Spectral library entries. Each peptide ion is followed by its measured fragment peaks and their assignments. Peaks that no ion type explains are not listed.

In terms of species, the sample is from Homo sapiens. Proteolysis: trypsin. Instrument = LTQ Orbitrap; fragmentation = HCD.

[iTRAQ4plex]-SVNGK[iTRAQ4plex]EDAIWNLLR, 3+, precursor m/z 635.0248
Mz=145.1085; height=16; ion=whole tag
Mz=159.0917; height=6; ion=W immonium
Mz=175.1192; height=8; ion=y1+
Mz=232.1409; height=7; ion=b1+
Mz=387.7387; height=8; ion=b5++
Mz=452.2598; height=17; ion=b6++
Mz=500.7688; height=6; ion=b7-H2O++
Mz=501.2607; height=5; ion=b7-NH3++
Mz=509.7729; height=100; ion=b7++
Mz=515.3294; height=12; ion=y4+
Mz=545.2918; height=18; ion=b8++
Mz=574.2941; height=7; ion=internal-GK[iTRAQ4plex]ED
Mz=601.8358; height=8; ion=b9++
Mz=602.3342; height=9; ion=b9++ 13C
Mz=629.0208; height=9; ion=prec-H2O+++
Mz=629.3536; height=15; ion=prec-NH3+++
Mz=701.4095; height=26; ion=y5+
Mz=729.9138; height=7; ion=y11++
Mz=730.4148; height=10; ion=y11++ 13C
Mz=885.5313; height=17; ion=y7+
Posterior probability: 99%

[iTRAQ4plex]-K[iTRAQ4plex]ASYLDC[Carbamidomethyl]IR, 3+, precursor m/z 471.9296
Mz=136.0757; height=54; ion=Y immonium
Mz=145.1084; height=60; ion=whole tag
Mz=158.0922; height=25; ion=y1-NH3+
Mz=175.1189; height=46; ion=y1+
Mz=209.1558; height=28; ion=b1++
Mz=279.1852; height=42; ion=b3-H2O++
Mz=448.2335; height=100; ion=y3+
Mz=483.7784; height=61; ion=b6++
Mz=557.3637; height=29; ion=b3-H2O+
Mz=563.2601; height=76; ion=y4+
Mz=676.3443; height=53; ion=y5+
Posterior probability: 99%

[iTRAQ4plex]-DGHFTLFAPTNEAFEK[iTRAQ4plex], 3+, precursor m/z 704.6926
Mz=110.0712; height=14; ion=H immonium
Mz=120.0807; height=100; ion=F immonium
Mz=145.1086; height=14; ion=whole tag
Mz=227.6116; height=12; ion=b3++
Mz=260.1359; height=9; ion=b1+
Mz=291.2147; height=52; ion=y1+
Mz=301.1470; height=7; ion=b4++
Mz=317.1573; height=14; ion=b2+
Mz=342.6644; height=76; ion=b5-H2O++
Mz=351.6696; height=17; ion=b5++
Mz=399.2066; height=11; ion=b6-H2O++
Mz=402.2470; height=30; ion=y2-H2O+
Mz=408.2111; height=23; ion=b6++
Mz=420.2572; height=26; ion=y2+
Mz=426.2219; height=26; ion=a3+
Mz=442.1919; height=6; ion=internal-PTNE
Mz=454.2166; height=67; ion=b3+
Mz=567.3257; height=41; ion=y3+
Mz=573.2917; height=7; ion=a4+
Mz=601.2850; height=9; ion=b4+
Mz=638.3630; height=39; ion=y4+
Mz=684.3221; height=36; ion=b5-H2O+
Mz=767.4030; height=6; ion=y5+
Mz=797.4061; height=6; ion=b6-H2O+
Mz=815.4144; height=8; ion=b6+
Posterior probability: 99%

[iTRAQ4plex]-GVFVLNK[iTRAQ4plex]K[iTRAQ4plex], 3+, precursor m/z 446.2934
Mz=120.0808; height=32; ion=F immonium
Mz=174.1390; height=13; ion=a1+
Mz=273.2067; height=14; ion=a2+
Mz=291.2178; height=100; ion=y1+
Mz=301.2020; height=59; ion=b2+
Mz=395.7724; height=16; ion=y4++
Mz=420.2733; height=10; ion=a3+
Mz=448.2671; height=14; ion=b3+
Mz=518.8416; height=13; ion=y6++
Posterior probability: 98%